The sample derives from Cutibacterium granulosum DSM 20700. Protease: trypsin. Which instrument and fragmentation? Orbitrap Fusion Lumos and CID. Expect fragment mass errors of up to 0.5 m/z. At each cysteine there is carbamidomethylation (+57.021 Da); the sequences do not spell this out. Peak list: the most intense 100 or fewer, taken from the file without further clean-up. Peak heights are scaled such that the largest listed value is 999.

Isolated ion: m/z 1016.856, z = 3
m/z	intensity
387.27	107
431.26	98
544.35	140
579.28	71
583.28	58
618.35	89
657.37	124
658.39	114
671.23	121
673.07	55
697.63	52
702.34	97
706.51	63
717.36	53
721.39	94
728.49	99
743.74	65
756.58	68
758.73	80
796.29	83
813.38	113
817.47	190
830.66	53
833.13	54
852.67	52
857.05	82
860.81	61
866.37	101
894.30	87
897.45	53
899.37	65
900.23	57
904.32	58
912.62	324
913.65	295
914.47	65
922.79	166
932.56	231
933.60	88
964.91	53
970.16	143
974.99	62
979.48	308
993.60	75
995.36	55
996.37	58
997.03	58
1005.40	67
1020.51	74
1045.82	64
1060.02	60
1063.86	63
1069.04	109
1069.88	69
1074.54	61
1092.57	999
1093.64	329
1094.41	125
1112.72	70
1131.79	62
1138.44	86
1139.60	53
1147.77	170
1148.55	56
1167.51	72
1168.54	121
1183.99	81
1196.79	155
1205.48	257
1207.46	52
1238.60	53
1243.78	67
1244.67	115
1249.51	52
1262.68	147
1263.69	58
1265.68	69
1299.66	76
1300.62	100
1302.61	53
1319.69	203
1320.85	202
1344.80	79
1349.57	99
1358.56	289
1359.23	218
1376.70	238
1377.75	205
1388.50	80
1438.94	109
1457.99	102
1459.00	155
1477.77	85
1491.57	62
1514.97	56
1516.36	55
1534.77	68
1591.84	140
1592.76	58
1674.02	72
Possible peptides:
1. LGYPLIVRPAYTLGGTGGGICDDEADLVR (0.99)
Modified residues: only the fixed ones; Elemental formula: C134H214N36O43S; From protein: Carbamoyl phosphate synthase large chain (carB, A0A9X5LSU7); Precursor neutral mass: 3047.546 Da
Fragment matches:
  387.27 y3
  431.26 b4
  544.35 b5
  657.37 b6
  673.07 b12^2
  702.34 y6
  756.58 b7
  796.29 y16^2
  817.47 y7
  894.30 b18^2
  912.62 b8
  922.79 b19^2
  932.56 y8
  933.60 y8 isotope
  970.16 b20-18^2
  979.48 b20^2 or y28^3
  1020.51 y20^2
  1069.04 y21^2
  1074.54 y9-18
  1092.57 y9
  1093.64 y9 isotope
  1196.79 y23^2
  1238.60 b24^2
  1243.78 b11
  1262.68 y11
  1263.69 y11 isotope
  1302.61 y12-17
  1319.69 y12
  1320.85 y12 isotope
  1344.80 b12
  1358.56 y26^2
  1376.70 y13
  1377.75 y13 isotope
  1388.50 b27^2
  1457.99 b13
  1477.77 y14
  1514.97 b14
  1534.77 y15
  1591.84 y16
  1592.76 y16 isotope